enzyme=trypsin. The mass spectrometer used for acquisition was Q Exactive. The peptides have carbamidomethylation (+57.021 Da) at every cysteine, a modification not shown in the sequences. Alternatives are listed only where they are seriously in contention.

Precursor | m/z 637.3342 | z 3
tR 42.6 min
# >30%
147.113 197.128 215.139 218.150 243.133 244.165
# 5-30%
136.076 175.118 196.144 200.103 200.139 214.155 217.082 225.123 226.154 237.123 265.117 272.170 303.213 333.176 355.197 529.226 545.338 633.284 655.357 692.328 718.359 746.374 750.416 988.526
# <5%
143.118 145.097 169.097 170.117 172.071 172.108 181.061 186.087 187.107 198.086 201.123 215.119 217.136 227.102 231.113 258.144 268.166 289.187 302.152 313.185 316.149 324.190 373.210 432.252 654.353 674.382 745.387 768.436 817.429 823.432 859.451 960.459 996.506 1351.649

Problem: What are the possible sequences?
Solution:
#1 EIVSELDKHIIGQDN(+0.98)AK (prob. 99%)

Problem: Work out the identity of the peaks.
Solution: 215.139 -> a2 | 218.150 -> y2 | 243.133 -> b2 | 147.113 -> y1 | 333.176 -> y3 | 746.374 -> y7 | 633.284 -> y6 | 225.123 -> b2-H2O | 200.139 -> y2-H2O | 316.149 -> y3-NH3 | 324.190 -> b3-H2O | 859.451 -> y8 | 201.123 -> y2-NH3 | 996.506 -> y9

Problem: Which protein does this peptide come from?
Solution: ATP-dependent protease ATPase subunit HslU (hslU, P0A6H6), residues 8 to 24.

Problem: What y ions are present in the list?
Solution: y1, y2, y3, y6, y7, y8 and y9.

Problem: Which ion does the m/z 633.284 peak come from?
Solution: m/z 633.284: y6, the last 6 residues (GQDNAK), charge 1+.

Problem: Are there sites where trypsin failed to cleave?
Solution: The number of missed sites is 1: after K8.